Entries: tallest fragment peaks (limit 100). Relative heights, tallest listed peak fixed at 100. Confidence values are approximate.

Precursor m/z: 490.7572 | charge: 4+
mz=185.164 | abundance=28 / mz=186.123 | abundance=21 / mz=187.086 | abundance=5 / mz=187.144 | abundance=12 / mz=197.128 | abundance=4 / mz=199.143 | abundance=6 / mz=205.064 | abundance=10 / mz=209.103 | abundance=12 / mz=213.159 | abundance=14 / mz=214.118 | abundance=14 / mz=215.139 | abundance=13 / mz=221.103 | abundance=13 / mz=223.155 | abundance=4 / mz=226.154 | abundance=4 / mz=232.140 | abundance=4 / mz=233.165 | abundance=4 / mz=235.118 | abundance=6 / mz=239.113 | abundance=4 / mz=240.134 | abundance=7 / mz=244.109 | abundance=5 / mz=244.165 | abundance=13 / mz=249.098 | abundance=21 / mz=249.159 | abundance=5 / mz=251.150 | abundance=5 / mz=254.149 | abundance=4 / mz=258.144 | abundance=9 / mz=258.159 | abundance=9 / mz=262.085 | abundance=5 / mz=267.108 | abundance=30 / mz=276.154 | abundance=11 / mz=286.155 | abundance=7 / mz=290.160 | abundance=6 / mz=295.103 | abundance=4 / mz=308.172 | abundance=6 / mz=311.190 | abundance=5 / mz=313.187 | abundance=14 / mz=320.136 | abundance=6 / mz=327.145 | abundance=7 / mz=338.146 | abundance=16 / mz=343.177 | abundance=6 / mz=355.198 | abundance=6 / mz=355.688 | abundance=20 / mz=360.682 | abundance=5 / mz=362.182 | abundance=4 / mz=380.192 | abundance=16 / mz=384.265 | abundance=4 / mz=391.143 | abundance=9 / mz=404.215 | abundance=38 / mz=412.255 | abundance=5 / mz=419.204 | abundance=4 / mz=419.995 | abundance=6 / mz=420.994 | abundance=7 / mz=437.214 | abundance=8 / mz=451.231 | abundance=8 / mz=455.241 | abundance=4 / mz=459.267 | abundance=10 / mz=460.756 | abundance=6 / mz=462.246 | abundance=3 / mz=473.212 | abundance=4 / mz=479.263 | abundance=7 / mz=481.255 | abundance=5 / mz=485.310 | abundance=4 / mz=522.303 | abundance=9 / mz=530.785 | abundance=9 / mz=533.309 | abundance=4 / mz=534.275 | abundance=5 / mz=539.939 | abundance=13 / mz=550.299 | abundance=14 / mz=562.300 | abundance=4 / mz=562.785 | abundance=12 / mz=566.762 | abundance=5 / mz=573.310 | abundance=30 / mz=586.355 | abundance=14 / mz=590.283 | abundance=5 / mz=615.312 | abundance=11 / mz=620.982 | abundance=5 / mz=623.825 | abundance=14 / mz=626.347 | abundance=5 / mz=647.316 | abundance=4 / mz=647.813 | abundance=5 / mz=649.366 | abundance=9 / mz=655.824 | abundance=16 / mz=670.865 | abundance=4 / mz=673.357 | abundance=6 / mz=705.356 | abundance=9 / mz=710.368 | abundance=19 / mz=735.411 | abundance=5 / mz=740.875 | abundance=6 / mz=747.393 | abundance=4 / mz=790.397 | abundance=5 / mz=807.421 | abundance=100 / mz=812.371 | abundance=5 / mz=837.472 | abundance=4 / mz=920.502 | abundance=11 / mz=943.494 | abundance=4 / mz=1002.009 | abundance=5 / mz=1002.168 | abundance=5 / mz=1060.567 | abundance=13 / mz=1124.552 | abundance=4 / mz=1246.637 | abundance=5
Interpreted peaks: 807.421 [y(7)] | 404.215 [y(7)++] | 267.108 [int. EH] | 573.310 [y(5)] | 185.164 [a(2)] | 249.098 [int. EH-H2O] | 355.688 [y(6)++] | 710.368 [y(6)] | 655.824 [y(11)++] | 380.192 [int. IEH] | 338.146 [int. EHA] | 550.299 [b(5)] | 623.825 [y(11)-CH4SO++] | 213.159 [b(2)] | 1060.567 [y(10)-CH4SO] | 539.939 [y(14)+++] | 562.785 [y(10)++] | 209.103 [int. HA] | 920.502 [y(8)] | 205.064 [int. GM[+15.9949]] | 459.267 [y(4)] | 649.366 [b(6)] | 530.785 [y(10)-CH4SO++] | 391.143 [int. WGM[+15.9949]] | 522.303 [a(5)] | 258.159 [int. VW-CO] | 705.356 [y(12)++] | 437.214 [int. EHAV] | 451.231 [int. IEHA] | 479.263 [b(4)] | 286.155 [int. VW] | 240.134 [b(4)++] | 308.172 [int. HAV] | 740.875 [y(13)++] | 343.177 [int. VWG] | 460.756 [y(8)++] | 320.136 [int. EHA-H2O] | 673.357 [y(12)-CH4SO++] | 235.118 [int. PH] | 647.813 [y(11)-NH3++ M+1] | 1246.637 [y(11)-CH4SO] | 534.275 [y(9)++] | 244.109 [int. WG] | 790.397 [y(7)-NH3] | 362.182 [int. IEH-H2O] | 1124.552 [y(10)] | 647.316 [y(11)-NH3++] | 232.140 [y(2)] | 239.113 [int. EH-CO] | 462.246 [int. LPHN]
Possible peptides:
* VIEHAVWGM[+15.9949]LPHNNLGR selected as M+1, 0.90
PTMs: oxidation on M9
Molecular formula: C87H135N27O23S
Share of listed intensity explained: 66%
Bond coverage: 13 of 16
Observed mass: 1959.000 Da (M+1 peak)
Residues whose order the peaks leave open: V1-I2, N14-L15, G16-R17

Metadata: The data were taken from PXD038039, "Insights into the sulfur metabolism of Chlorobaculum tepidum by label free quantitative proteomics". The sample is from Chlorobaculum tepidum TLS. Sample details: material: whole cell lysate; time: 40 hours post incubation. Proteins were digested with trypsin. Fragmentation technique: HCD.